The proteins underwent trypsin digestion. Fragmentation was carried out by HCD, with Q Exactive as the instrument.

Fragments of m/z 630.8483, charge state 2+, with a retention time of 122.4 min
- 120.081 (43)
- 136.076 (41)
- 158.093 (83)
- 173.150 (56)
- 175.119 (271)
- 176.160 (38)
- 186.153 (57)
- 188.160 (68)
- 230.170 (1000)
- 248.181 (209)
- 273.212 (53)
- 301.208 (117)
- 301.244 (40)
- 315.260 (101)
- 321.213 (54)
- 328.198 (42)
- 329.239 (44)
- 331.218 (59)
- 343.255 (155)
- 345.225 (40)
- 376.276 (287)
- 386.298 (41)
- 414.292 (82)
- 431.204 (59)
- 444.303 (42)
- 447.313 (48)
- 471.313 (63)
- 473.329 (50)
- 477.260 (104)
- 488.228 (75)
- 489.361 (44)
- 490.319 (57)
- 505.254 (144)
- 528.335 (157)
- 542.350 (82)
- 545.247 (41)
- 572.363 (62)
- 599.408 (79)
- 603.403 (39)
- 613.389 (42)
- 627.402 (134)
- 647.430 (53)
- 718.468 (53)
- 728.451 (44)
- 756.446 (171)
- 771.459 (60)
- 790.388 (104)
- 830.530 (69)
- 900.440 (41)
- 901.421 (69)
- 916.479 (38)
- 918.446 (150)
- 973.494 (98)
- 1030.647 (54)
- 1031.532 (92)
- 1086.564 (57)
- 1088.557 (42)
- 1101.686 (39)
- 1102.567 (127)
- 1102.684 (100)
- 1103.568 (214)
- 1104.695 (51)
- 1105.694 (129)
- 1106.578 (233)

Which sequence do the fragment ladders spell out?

The neutral mass is 1259.682 Da for the 2+ precursor at m/z 630.8483.

For the y series, read from the C-terminus and start from water plus a proton (19.018):
y1 175.119: +156.101 = R
y3 345.225: +170.106 = a gap that could be A + V, or G + L/I
y4 505.254: +160.029 = C(+57.02)
y 790.388: +285.134 = a gap that could be E + R, or V + W
y 918.446: +128.058 = Q
Remainder from the last y ion to MH+: 342.24 = L/I with the terminal +229.16

b series | from N-terminus | start H+ (1.007):
b1 343.255: +342.248 = L/I with the terminal +229.16
b2 471.313: +128.058 = Q
b3 528.335: +57.022 = G
b4 627.402: +99.067 = V
b5 756.446: +129.044 = E
b6 916.479: +160.033 = C(+57.02)
b7 973.494: +57.015 = G
From the final b ion to the full peptide (MH+, water subtracted): 269.18 = a gap that could be L/I + R

Given the precursor mass, the b ion at 973.494 and the y ion at 175.119 break bonds that are 113.08 apart: L/I

Match = (tmt)-LQGVEC(cam)GLR, mass (calc.) = 1259.686 Da. Caveat: nothing in these steps tells L from I.

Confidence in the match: 99%
Labelled peaks:
y1-NH3: 158.093
y1: 175.119
tag ion: 230.170
a1: 315.260
y3-NH3: 328.198
b1: 343.255
y3: 345.225
b2: 471.313
y4-NH3: 488.228
y4: 505.254
b3: 528.335
a4: 599.408
b4: 627.402
a5: 728.451
b5: 756.446
y7: 790.388
y8-H2O: 900.440
y8-NH3: 901.421
b6: 916.479
y8: 918.446
b7: 973.494